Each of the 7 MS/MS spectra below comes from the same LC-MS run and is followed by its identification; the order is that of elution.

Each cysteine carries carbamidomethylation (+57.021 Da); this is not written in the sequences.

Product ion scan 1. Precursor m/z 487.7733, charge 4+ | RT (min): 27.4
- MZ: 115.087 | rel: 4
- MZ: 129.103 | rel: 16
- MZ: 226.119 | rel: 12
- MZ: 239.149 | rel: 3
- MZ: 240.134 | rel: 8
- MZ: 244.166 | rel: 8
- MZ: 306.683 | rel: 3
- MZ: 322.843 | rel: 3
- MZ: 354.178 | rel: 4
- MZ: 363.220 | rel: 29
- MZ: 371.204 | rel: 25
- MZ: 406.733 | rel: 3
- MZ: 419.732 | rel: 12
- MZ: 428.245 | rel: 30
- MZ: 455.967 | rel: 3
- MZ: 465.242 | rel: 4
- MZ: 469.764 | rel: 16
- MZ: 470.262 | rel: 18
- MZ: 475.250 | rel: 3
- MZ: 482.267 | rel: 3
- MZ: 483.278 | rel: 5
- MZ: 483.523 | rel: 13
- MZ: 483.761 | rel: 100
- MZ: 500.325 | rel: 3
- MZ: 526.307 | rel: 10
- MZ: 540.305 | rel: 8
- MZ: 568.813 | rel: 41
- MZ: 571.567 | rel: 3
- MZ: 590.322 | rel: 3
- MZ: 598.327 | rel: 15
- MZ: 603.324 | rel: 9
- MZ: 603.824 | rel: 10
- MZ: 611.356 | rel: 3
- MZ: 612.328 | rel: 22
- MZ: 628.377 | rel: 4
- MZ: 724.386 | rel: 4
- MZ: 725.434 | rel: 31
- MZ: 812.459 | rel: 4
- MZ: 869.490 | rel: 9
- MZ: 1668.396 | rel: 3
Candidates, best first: {"RRGELEPQLGSPQQKPK": "99%"}
PTMs: none; Matched intensity: 76%; Bond coverage: 10 of 16
Explained peaks:
129.103  y1-H2O
226.119  int PQ
244.166  y2
306.683  b5++
322.843  b8+++
354.178  int PQQ
363.220  y6++
371.204  b6++
406.733  y7++
419.732  b7++
475.250  b8-NH3++
483.278  parent-H2O++++
483.523  parent-NH3++++
483.761  b8++
500.325  y4
540.305  b9++
568.813  b10++
603.324  b11-H2O++
603.824  b11-NH3++
611.356  y5-NH3
612.328  b11++
628.377  y5
724.386  b6-NH3
725.434  y6
812.459  y7
869.490  y8

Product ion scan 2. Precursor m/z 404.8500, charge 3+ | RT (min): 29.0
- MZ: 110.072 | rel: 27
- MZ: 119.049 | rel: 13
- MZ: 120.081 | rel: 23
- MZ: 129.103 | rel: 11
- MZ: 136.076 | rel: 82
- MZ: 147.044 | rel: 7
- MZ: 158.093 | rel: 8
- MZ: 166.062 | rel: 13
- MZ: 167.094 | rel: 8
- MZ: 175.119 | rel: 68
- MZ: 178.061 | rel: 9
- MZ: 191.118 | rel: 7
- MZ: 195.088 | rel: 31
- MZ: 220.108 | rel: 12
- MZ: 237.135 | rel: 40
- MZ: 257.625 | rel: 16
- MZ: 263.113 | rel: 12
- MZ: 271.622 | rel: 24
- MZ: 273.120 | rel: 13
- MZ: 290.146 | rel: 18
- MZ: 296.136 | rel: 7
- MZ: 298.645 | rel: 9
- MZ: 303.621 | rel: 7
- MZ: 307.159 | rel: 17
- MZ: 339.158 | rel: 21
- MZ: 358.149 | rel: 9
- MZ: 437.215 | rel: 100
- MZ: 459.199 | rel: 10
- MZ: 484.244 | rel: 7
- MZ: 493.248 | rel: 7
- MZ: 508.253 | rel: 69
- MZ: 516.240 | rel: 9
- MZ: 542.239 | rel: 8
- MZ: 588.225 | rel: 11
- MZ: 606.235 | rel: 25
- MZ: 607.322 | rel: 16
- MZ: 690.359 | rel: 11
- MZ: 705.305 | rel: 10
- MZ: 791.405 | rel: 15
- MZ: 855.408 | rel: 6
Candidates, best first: {"YGHTM[Oxidation]VAFDR": "90%"}
PTMs: oxidation on M5; Matched intensity: 72%; Bond coverage: 7 of 9
Explained peaks:
110.072  immonium H
120.081  immonium F
136.076  immonium Y
158.093  y1-NH3
167.094  int GH-CO
175.119  y1
195.088  int GH
273.120  y2-NH3
290.146  y2
296.136  int GHT
303.621  b5++
358.149  b3
437.215  y3
459.199  b4
508.253  y4
516.240  y9-H2O++
542.239  b5-CH4SO
588.225  b5-H2O
606.235  b5
607.322  y5
690.359  y6-CH4SO
705.305  b6
791.405  y7-CH4SO
855.408  y7

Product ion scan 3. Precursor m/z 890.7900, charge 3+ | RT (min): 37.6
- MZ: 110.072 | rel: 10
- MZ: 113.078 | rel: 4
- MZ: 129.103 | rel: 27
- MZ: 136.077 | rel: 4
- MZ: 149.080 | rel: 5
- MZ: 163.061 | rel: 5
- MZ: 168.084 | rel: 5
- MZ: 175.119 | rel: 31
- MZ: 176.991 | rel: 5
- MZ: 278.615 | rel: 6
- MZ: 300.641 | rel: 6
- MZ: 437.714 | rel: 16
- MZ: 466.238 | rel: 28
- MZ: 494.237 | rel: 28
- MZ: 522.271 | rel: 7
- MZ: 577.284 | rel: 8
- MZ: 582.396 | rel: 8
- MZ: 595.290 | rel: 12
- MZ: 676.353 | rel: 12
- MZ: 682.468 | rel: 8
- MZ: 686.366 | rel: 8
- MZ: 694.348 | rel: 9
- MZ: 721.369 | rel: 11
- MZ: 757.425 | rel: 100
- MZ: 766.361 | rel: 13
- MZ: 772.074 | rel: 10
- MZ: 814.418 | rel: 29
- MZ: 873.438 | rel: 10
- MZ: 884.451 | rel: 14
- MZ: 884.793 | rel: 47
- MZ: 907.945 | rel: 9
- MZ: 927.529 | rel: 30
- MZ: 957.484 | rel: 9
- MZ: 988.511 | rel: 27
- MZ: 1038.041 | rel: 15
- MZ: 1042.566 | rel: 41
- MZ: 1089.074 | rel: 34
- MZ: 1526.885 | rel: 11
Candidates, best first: {"LDAGHTVYQVSQAEKDAVPEEVKR via the M+1 peak": "90%"}
PTMs: none; Matched intensity: 63%; Bond coverage: 7 of 23
Explained peaks:
110.072  immonium H
136.077  immonium Y
175.119  y1
494.237  b5
577.284  b6-H2O
595.290  b6
676.353  b7-H2O
694.348  b7
757.425  y6
814.418  b15++
884.451  parent-H2O+++
884.793  parent-NH3+++
927.529  y8
988.511  y17++
1038.041  y18++
1042.566  y9

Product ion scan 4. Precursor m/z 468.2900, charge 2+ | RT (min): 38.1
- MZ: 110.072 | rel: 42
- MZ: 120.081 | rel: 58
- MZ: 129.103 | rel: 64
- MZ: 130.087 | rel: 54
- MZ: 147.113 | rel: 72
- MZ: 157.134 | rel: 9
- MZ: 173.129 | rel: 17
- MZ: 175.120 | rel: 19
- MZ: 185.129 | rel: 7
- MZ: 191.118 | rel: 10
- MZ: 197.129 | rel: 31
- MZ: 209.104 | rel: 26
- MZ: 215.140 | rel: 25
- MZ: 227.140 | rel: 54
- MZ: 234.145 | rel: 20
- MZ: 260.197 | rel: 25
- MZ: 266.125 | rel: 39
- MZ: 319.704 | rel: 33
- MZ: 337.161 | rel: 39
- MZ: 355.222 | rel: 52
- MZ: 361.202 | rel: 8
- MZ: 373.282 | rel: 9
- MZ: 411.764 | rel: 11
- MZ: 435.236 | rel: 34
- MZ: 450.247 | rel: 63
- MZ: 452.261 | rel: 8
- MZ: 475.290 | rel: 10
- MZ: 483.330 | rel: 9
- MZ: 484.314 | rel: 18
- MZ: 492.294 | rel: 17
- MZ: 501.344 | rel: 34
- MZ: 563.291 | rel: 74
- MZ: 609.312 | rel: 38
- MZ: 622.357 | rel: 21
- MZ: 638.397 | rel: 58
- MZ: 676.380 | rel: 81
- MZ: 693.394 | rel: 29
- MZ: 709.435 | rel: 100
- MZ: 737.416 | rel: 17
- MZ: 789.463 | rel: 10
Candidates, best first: {"[Acetyl]-AIAHQLIK": "99%"}
PTMs: acetylation on the N-terminus; Matched intensity: 77%; Bond coverage: 7 of 7
Explained peaks:
110.072  immonium H
129.103  y1-H2O
130.087  y1-NH3
147.113  y1
157.134  int IA-CO
185.129  int IA
209.104  int AH
227.140  b2
260.197  y2
266.125  int HQ
319.704  y5++
337.161  int AHQ
355.222  y6++
373.282  y3
411.764  y7++
435.236  b4
450.247  int IAHQ
483.330  y4-H2O
484.314  y4-NH3
492.294  int HQLI
501.344  y4
563.291  b5
638.397  y5
676.380  b6
709.435  y6
789.463  b7

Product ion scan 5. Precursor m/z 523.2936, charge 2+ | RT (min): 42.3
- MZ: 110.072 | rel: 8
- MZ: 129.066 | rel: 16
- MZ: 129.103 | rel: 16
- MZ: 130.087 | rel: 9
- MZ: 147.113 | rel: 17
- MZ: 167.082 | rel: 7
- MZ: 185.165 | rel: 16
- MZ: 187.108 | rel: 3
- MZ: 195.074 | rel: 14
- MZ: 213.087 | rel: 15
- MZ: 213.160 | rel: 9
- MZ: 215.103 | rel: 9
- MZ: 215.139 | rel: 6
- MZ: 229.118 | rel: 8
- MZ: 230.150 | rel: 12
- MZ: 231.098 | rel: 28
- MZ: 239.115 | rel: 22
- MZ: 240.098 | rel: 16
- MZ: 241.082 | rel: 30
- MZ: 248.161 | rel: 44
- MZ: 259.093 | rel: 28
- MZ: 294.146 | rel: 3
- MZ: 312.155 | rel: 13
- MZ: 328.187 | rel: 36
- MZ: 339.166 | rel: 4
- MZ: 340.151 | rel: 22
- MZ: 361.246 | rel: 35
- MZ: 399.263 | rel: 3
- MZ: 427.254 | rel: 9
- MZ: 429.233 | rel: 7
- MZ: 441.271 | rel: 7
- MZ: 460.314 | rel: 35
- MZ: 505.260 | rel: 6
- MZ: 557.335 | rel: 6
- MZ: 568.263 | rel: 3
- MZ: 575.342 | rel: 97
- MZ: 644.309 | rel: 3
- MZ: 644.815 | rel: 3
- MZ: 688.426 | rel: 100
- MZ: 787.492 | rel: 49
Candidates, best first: {"EQ[Deamidated]VLDVLTK": "99%"}
PTMs: deamidation on Q2; Matched intensity: 83%; Bond coverage: 7 of 8
Explained peaks:
129.103  y1-H2O
130.087  y1-NH3
147.113  y1
185.165  int VL-CO
187.108  int DV-CO
213.160  int VL
215.103  int DV
215.139  int LT
229.118  int Q[Deamidated]V
230.150  y2-H2O
231.098  a2
241.082  b2-H2O
248.161  y2
259.093  b2
328.187  int VLD
340.151  b3-H2O
361.246  y3
427.254  int VLDV
429.233  int DVLT
441.271  int LDVL
460.314  y4
557.335  y5-H2O
568.263  b5-H2O
575.342  y5
688.426  y6
787.492  y7

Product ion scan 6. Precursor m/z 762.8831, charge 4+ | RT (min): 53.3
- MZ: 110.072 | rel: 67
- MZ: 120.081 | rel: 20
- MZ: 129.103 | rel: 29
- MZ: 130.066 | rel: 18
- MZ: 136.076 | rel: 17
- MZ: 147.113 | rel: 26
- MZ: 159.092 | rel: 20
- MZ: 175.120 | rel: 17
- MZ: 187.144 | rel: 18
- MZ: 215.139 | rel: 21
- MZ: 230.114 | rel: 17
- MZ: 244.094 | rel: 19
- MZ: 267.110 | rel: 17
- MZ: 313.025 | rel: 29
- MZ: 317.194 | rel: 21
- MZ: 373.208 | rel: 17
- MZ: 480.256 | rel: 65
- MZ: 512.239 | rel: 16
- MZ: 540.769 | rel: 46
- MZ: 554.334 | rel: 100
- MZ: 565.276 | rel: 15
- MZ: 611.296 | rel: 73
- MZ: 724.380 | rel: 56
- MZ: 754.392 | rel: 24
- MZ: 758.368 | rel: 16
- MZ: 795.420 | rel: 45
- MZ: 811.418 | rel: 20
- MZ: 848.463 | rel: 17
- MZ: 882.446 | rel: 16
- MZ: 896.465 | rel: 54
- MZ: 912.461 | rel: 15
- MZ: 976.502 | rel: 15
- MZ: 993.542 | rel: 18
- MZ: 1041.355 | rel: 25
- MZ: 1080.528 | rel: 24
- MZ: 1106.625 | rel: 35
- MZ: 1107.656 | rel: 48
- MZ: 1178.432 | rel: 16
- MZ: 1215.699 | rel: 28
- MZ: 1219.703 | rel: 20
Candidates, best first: {"LTGILSHSPSLLNETSENGW[Oxidation]TALMYAAR": "90%"}
PTMs: oxidation on W20; Matched intensity: 55%; Bond coverage: 11 of 27
Explained peaks:
110.072  immonium H
136.076  immonium Y
159.092  immonium W
175.120  y1
187.144  a2
215.139  b2
244.094  int NE
317.194  y3
480.256  y4
540.769  y9-H2O++
611.296  y5
724.380  y6
758.368  parent-H2O++++
795.420  y7
896.465  y8
993.542  b10
1080.528  y9-H2O
1106.625  b11
1219.703  b12

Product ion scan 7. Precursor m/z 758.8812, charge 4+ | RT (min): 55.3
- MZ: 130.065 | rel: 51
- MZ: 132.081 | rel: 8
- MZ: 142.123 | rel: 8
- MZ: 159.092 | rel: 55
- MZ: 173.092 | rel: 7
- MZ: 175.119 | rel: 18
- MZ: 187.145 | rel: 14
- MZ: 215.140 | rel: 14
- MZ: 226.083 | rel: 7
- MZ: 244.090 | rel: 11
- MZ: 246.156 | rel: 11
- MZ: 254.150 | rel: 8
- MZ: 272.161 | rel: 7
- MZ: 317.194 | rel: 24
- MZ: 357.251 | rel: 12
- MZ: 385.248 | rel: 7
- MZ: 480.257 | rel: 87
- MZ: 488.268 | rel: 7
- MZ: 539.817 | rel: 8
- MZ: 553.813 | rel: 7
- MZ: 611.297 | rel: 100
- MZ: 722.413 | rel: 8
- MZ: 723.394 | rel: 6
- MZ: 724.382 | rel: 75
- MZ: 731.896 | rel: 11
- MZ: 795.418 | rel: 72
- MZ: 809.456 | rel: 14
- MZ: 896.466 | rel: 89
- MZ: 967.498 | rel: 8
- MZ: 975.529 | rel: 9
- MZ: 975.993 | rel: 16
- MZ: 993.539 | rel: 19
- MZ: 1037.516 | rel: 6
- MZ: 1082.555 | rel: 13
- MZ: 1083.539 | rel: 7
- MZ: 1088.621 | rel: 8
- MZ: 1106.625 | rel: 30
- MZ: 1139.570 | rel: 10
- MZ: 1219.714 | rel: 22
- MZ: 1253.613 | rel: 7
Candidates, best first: {"LTGILSHSPSLLNETSENGWTALMYAAR": "99%"}
PTMs: none; Matched intensity: 86%; Bond coverage: 19 of 27
Explained peaks:
159.092  immonium W
173.092  int TA
175.119  y1
187.145  a2
215.140  b2
246.156  y2
254.150  b3-H2O
272.161  b3
317.194  y3
357.251  a4
385.248  b4
480.257  y4
488.268  b10-H2O++
553.813  b11++
611.297  y5
723.394  b14-NH3++
724.382  y6
731.896  b14++
795.418  y7
809.456  b8
896.466  y8
975.529  b10-H2O
975.993  b19++
993.539  b10
1082.555  y9
1088.621  b11-H2O
1106.625  b11
1139.570  y10
1219.714  b12
1253.613  y11

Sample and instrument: The specimen is from Homo sapiens. Cleavage enzyme: trypsin. The peptide ions were fragmented by HCD.